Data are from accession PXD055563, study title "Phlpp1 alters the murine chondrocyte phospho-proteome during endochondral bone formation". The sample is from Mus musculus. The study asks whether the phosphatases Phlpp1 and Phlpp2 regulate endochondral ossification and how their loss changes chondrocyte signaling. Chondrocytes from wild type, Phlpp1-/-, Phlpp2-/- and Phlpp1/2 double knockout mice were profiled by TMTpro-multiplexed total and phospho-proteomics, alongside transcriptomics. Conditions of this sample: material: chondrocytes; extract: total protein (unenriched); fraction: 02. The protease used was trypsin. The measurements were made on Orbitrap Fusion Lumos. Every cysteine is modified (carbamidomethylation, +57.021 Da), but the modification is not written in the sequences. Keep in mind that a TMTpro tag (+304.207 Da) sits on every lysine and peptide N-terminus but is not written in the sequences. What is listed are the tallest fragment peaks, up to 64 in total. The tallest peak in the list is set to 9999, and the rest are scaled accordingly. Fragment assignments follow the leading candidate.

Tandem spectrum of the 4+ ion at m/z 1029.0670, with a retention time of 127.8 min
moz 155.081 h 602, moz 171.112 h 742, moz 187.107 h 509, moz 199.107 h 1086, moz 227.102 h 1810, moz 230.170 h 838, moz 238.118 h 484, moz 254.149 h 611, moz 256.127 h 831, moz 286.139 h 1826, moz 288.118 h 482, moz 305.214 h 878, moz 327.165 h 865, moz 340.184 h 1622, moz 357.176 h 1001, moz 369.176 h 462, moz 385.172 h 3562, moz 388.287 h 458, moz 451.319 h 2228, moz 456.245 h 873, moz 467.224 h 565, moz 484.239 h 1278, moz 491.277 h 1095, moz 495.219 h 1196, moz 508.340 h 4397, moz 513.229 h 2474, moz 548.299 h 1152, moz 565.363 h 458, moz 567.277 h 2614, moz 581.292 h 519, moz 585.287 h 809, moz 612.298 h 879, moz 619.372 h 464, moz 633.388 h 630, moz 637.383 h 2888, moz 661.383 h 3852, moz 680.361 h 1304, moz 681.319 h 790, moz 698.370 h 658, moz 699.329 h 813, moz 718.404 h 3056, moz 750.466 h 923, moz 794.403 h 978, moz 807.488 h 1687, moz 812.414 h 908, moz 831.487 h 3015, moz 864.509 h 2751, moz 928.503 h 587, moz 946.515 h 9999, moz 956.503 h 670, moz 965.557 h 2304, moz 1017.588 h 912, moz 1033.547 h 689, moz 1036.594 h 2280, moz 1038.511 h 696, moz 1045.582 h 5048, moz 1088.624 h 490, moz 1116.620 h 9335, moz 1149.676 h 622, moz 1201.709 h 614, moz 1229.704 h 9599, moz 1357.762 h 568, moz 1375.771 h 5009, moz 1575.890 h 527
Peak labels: [(451.319, "y1 +K"), (508.340, "y2 +G"), (637.383, "y3 +E"), (750.466, "y4 +L"), (807.488, "y5 +G"), (864.509, "y6 +G"), (965.557, "y7 +T"), (1036.594, "y8 +A"), (1149.676, "y9 +I"), (1375.771, "y11 +PE"), (1575.890, "y13 +SL"), (491.277, "b2 +GE"), (548.299, "b3 +G"), (661.383, "b4 +I"), (718.404, "b5 +G"), (831.487, "b6 +L"), (946.515, "b7 +D"), (1045.582, "b8 +V"), (1116.620, "b9 +A"), (1229.704, "b10 +L"), (619.372, "y3-H2O"), (1357.762, "y11-H2O"), (928.503, "b7-H2O"), (633.388, "a4"), (1017.588, "a8"), (1088.624, "a9"), (1201.709, "a10"), (155.081, "int. PG"), (171.112, "int. GI"), (187.107, "int. VS"), (199.107, "int. PT"), (227.102, "int. PE"), (238.118, "int. PTG-H2O"), (254.149, "int. PGV"), (256.127, "int. PTG"), (286.139, "int. GLD"), (288.118, "int. TGE"), (340.184, "int. LPE"), (357.176, "int. EGIG"), (385.172, "int. PTGE"), (484.239, "int. PTGEV"), (513.229, "int. PGVSGD"), (585.287, "int. PTGEVT"), (305.214, "cleaved tag")]
Proposed sequence: GEGIGLDVALPTGEVTLPGVSGDVSLPEIATGGLEGK
Confidence: 99%
Molecular formula: C169[13C]14H304N40[15N]4O61
Precursor mass error: -0.0 ppm
Explained intensity: 85%
Bonds covered: 20 of 36
Source protein: AHNAK nucleoprotein (Ahnak, E9Q616)
Protein positions: 452-488
Species: Mus musculus
Order not shown by the fragments: G1-E2, P11-V24, S25-L26, P27-E28